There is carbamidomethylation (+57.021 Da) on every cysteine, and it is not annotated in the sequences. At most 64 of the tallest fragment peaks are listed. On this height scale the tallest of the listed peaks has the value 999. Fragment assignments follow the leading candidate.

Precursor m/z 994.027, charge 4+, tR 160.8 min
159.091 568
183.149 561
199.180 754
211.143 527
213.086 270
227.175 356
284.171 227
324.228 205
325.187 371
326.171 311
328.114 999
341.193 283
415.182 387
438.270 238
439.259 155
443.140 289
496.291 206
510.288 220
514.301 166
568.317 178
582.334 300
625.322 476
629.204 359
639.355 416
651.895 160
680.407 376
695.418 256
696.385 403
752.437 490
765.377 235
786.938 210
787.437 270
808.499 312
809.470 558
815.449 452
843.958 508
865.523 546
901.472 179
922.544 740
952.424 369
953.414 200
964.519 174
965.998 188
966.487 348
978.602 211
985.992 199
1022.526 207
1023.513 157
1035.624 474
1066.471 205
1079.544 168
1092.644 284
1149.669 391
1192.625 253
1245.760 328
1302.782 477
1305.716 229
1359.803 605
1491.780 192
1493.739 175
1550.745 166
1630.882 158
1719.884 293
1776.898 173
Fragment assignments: none made
Likeliest peptide: unidentified
Observed mass: 3972.079 Da

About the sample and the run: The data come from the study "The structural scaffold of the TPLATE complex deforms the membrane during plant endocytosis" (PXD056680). Organism(s): Arabidopsis thaliana. The digesting enzyme was trypsin.